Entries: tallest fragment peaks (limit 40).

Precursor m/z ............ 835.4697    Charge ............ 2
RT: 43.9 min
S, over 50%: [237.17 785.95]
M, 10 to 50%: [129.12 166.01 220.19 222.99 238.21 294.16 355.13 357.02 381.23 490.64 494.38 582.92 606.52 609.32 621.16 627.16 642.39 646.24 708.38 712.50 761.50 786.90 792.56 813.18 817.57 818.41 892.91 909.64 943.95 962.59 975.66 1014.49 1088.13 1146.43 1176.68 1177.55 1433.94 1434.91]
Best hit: VHGSIDVGLSVMSIKK (firm)
PTMs: none
Chemical formula: C73H128N20O22S
Precursor mass error: +0.9 ppm
Explained intensity: 52%
Backbone bonds with an ion: 9 of 15
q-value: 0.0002
Source protein: Oxysterol-binding protein-related protein 6 (Osbpl6, Q8BXR9)
Protein's organism: Mus musculus
Neutral mass: 1668.925 Da
Order taken from the database: G8-L9, S10-V11, M12-K16
What each peak is:
mz,ion
237.17,b2
785.95,y15^2
1434.91,y14 isotope
1433.94,y14
1176.68,y11
708.38,b7
1177.55,y11 isotope
792.56,y7
129.12,y1-H2O
494.38,b5
609.32,b6
606.52,y5
962.59,y9
220.19,b2-NH3
381.23,b4
294.16,b3

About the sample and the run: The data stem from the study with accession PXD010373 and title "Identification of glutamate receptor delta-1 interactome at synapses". Species sampled: Mus musculus. Sample details: strain: Swiss; material: brain synaptic membrane fraction; time: postnatal day 15; extract: immunoprecipitation, on-bead tryptic digest. The proteins were cleaved with trypsin. Instrument used: Orbitrap Fusion Lumos. Fragmentation used: HCD. Expect fragment mass errors of up to 0.5 m/z.